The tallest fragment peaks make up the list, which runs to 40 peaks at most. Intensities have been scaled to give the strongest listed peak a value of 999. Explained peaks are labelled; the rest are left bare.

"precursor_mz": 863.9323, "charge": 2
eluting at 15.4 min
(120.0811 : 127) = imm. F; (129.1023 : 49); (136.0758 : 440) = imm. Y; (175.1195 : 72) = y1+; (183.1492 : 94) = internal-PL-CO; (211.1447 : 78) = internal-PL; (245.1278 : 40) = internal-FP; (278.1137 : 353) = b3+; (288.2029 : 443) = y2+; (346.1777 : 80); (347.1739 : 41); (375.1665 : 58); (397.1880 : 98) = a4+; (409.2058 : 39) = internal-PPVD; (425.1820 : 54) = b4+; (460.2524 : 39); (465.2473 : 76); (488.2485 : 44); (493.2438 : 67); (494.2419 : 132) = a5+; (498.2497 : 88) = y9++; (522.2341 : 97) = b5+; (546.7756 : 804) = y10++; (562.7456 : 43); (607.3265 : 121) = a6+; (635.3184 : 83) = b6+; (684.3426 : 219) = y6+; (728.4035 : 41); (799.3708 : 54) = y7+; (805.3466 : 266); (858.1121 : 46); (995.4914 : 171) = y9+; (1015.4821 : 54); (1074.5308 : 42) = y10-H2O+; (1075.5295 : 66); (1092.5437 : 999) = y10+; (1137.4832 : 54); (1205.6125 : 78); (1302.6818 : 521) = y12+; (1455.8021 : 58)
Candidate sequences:
1. GGYFPLPPVDSGHDIR [0.99]
PTMs: none
Elemental formula: C79H115N21O23
Calculated monoisotopic mass: 1725.8475 Da
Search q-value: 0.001
Observed mass: 1725.850 Da

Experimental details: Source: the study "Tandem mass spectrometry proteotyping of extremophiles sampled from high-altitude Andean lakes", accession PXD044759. The sample: organism: unclassified Chromatiaceae bacterium; strain: isolate SS13; material: cells. For digestion, trypsin was used. What were the spectra measured on? Q Exactive HF.